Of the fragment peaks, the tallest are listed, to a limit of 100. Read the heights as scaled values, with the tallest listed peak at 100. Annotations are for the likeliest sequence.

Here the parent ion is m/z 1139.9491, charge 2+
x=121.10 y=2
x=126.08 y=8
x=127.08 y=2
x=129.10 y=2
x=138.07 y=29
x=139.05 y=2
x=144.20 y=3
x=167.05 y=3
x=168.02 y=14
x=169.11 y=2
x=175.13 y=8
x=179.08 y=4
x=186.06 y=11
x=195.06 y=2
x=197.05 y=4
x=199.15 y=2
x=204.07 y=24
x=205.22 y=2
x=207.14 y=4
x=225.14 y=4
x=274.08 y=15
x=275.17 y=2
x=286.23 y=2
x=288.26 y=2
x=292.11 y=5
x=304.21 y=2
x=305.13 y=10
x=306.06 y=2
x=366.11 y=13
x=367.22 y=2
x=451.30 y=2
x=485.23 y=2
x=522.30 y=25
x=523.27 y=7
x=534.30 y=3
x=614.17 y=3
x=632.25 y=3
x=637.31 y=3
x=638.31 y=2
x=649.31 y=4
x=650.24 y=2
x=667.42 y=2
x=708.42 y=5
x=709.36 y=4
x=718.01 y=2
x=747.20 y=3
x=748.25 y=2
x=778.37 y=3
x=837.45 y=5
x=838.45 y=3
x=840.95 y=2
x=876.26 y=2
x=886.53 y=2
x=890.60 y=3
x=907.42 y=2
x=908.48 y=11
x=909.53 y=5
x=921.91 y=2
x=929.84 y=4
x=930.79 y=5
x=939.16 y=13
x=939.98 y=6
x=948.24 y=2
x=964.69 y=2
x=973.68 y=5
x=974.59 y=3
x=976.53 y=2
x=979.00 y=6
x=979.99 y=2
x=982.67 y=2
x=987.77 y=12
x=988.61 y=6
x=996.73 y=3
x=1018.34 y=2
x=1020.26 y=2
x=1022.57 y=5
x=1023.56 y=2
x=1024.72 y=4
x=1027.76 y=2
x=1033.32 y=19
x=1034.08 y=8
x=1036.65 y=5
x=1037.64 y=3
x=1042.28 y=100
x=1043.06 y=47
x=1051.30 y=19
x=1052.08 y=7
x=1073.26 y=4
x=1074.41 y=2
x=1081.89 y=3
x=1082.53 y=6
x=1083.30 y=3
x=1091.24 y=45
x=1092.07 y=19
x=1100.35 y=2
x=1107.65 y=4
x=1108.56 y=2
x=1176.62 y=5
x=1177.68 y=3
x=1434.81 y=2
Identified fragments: y1 = 175.13, y2 = 288.26, y3 = 451.30, y4 = 522.30, y5 = 637.31, y6 = 708.42, y7 = 837.45, y8 = 908.48, y9 = 1036.65, y10 = 1107.65, b2 = 305.13, b5 = 632.25, b6 = 747.20, b7 = 876.26, y11-98 = 1176.62, y13-98 = 1434.81, y17-98^2 = 939.16, y18-98^2 = 1022.57, b2-98 = 207.14, b3-98 = 304.21, b4-18 = 485.23, b5-98 = 534.30, b5-18 = 614.17, b6-98 = 649.31, b7-98 = 778.37, b8-98 = 907.42, b9-98 = 1074.41, precursor-98^2 = 1091.24, y4+i = 523.27, b6-98+i = 650.24, b6+i = 748.25, y7+i = 838.45, y8+i = 909.53, y9+i = 1037.64, y10+i = 1108.56, y11-98+i = 1177.68
ID: HS[Phospho]PTEDEES[Phospho]AKAEADAYIR
Estimated confidence: 85%
Alternative assignments: HSPT[Phospho]EDEES[Phospho]AKAEADAYIR [10%]
Modified residues: phosphorylation on S2 and phosphorylation on S9 | Chemical formula: C88H137N25O42P2 | Calculated monoisotopic mass: 2277.8828 Da | Explained intensity: 30% | Source protein: Microtubule-associated protein 1B (MAP1B, P46821) | Precursor neutral mass: 2277.884 Da

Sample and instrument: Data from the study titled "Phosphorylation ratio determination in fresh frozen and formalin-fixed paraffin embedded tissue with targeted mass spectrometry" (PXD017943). Sample species: Homo sapiens. Experimental condition: material: fresh frozen brain tissue; clinical group: normal brain. Recorded on Orbitrap Fusion Lumos. Expect fragment mass errors of up to 0.5 m/z.